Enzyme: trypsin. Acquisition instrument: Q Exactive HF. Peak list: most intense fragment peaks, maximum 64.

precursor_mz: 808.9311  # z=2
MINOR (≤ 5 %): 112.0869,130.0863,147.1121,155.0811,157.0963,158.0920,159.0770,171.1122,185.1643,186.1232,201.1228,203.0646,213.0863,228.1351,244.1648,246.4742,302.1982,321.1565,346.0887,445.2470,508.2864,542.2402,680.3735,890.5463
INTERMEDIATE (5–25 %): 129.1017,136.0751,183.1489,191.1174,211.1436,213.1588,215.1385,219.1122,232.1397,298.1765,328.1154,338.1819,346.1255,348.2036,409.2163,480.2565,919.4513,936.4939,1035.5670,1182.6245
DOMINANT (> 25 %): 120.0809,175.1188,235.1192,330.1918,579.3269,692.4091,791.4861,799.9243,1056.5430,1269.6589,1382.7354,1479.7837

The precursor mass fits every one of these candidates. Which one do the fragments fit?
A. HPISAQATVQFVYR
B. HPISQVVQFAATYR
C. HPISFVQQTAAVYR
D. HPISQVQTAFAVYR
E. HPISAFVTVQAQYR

Option C: HPISFVQQTAAVYR. Totals of matched b and y ions: 8 for A, 9 for B, 13 for C, 9 for D and 8 for E.

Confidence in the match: very strong, 99%
Labelled peaks: imm(R-NH3) 112.0869; imm(F) 120.0809; imm(Y) 136.0751; y1-NH3 158.0920; internal-AV 171.1122; y1 175.1188; internal-PI-CO 183.1489; internal-IS 201.1228; internal-PI 211.1436; internal-VQ 228.1351; b2 235.1192; internal-PIS 298.1765; y2-NH3 321.1565; b3-H2O 330.1918; y2 338.1819; b3 348.2036; internal-PISF 445.2470; y4 508.2864; y5 579.3269; y6 680.3735; precursor-H2O 2+ 799.9243; y8-NH3 919.4513; y8 936.4939; y9 1035.5670; y10 1182.6245; y11 1269.6589; y12 1382.7354; y13 1479.7837